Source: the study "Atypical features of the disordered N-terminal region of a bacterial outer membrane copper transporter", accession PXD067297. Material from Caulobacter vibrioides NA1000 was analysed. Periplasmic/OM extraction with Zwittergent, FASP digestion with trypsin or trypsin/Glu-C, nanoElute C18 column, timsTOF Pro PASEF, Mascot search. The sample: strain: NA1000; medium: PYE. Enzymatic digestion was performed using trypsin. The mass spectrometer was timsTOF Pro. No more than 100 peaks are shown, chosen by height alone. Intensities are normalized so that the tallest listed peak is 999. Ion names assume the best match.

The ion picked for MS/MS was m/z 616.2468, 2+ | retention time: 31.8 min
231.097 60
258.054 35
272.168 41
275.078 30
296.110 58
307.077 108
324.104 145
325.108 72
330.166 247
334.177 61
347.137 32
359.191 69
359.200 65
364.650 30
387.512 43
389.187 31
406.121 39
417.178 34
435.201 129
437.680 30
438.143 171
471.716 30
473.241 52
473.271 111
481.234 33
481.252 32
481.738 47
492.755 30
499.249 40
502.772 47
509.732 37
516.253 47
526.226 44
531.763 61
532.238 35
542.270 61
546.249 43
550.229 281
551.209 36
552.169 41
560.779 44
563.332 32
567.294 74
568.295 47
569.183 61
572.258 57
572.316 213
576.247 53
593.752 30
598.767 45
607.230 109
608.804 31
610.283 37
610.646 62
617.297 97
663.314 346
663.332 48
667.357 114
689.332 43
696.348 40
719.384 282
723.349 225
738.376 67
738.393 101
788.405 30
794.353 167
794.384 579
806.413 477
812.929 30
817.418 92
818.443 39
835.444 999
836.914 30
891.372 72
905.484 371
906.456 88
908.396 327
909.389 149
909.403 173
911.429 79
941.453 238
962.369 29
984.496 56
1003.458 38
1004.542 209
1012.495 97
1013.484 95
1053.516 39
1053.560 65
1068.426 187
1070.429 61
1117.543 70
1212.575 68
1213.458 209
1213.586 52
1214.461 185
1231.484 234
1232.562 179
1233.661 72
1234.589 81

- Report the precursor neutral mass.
  The calculation (m/z − 1.00728) × 2 returns 1230.479 Da.

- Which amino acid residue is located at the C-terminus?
  Arginine (R).

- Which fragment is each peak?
  - y3+, 435.201
- y4+, 550.229
- y5+, 663.314
- y6+, 794.353
- y7+, 908.396
- y8+, 1068.426
- b2+, 324.104
- b3+, 438.143
- b4+, 569.183
- y7-NH3+, 891.372
- a2+, 296.110
- p+, 1231.484
- b2+ M+1, 325.108
- y7+ M+1, 909.403

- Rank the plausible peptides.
  YC(+57.02)NMLDEMR 0.99
Likely co-fragmented peptide: KGDFFGAAFAPAGHPSAAK, charge 3, m/z 616.31; its peaks: y5+ 473.271, y7+ 667.357, b7+ 723.349, y8+ 738.393, b8+ 794.384, y9+ 835.444, b9+ 941.453, b10+ 1012.495